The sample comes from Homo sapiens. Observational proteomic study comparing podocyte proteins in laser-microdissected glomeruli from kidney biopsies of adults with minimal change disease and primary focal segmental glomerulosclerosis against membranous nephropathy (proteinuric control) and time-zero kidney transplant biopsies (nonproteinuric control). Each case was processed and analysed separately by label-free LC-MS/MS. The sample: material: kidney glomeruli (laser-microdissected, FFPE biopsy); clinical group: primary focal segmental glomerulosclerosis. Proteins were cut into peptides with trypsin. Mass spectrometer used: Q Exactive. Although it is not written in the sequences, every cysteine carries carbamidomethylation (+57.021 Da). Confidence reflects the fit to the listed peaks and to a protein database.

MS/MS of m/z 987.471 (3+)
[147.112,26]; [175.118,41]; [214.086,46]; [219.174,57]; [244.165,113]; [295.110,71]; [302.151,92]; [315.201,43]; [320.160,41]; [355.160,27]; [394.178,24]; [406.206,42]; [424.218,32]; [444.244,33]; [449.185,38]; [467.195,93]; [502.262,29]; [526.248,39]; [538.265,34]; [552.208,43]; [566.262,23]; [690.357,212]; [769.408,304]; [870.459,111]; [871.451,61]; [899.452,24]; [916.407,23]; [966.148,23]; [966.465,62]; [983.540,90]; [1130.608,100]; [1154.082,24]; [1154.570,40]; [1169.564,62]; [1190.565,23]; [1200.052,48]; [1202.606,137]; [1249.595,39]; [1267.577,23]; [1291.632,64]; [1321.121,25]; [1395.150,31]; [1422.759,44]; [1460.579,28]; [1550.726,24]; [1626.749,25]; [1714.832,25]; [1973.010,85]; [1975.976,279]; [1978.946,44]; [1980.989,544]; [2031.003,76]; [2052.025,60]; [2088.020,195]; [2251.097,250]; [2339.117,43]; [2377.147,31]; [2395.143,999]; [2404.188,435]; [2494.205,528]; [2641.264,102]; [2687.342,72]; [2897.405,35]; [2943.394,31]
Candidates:
1. ATFM[Oxidation]VGSYGPRPEEYEFLTPVEEAPK, confident
Chemical formula: C135H198N30O43S
Monoisotopic mass: 2959.3950 Da
Matched intensity: 55%
Bonds covered: 15 of 25
Protein's organism: Homo sapiens
Order taken from the database: A1-F3, P10-E16, P20-E22
Marked peaks: {"y1": 147.112, "y2": 244.165, "y3": 315.201, "y4": 444.244, "y7": 769.408, "y8": 870.459, "y9": 983.540, "y10": 1130.608, "y17": 2031.003, "y18": 2088.020, "y19": 2251.097, "y20^2": 1169.564, "y21": 2395.143, "y22": 2494.205, "y23": 2641.264, "y23^2": 1321.121, "b3": 320.160, "b4": 467.195, "b5": 566.262, "y21-H2O": 2377.147, "b3-H2O": 302.151, "b4-H2O": 449.185, "b5-CH4SO": 502.262, "a5": 538.265, "int. FM[Oxidation]": 295.110, "int. FM[Oxidation]V": 394.178, "int. PVEEA": 526.248}